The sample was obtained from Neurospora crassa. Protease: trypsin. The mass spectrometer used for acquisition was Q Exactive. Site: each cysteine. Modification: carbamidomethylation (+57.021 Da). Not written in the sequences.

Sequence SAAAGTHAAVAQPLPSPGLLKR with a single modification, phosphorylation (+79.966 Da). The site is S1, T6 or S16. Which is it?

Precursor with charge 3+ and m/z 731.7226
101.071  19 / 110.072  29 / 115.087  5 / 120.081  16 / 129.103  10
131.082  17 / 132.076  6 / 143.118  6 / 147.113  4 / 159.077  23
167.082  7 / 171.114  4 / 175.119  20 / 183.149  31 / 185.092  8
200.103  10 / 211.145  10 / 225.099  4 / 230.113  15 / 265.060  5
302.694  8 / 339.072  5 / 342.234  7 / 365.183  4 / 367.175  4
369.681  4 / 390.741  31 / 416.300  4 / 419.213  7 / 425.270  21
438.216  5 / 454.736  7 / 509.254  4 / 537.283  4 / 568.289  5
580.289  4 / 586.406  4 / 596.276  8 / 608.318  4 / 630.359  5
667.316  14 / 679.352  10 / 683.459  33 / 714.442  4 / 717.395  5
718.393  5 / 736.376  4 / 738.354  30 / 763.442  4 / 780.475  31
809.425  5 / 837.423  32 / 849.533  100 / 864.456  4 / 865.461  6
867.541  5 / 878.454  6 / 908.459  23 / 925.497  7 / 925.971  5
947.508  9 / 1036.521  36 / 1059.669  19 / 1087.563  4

Localized to S16: SAAAGTHAAVAQPLPS[+79.9663]PGLLKR. The evidence from b_9 at 738.354, b_10 at 837.423 and b_12 at 1036.521 fits S16 and not T6. The observation of b_9 at 738.354, b_10 at 837.423 and b_12 at 1036.521 is consistent with S16 and inconsistent with S1.

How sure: 0.99
Assignments: 175.119 y_1, 416.300 y_3, 586.406 y_5, 683.459 y_6, 342.234 y_6 2+, 947.508 y_8, 159.077 b_2, 230.113 b_3, 596.276 b_7, 667.316 b_8, 738.354 b_9, 369.681 b_9 2+, 837.423 b_10, 419.213 b_10 2+, 908.459 b_11, 454.736 b_11 2+, 1036.521 b_12, 849.533 y_8-H3PO4, 425.270 y_8-H3PO4 2+, 1059.669 y_10-H3PO4, 131.082 a_2, 568.289 a_7, 809.425 a_10, 143.118 internal AV-CO, 171.114 internal AV, 183.149 internal PL-CO, 200.103 internal AQ, 211.145 internal PL, 265.060 internal PS[+79.9663], 367.175 internal AGTH, 101.071 imm(Q), 110.072 imm(H)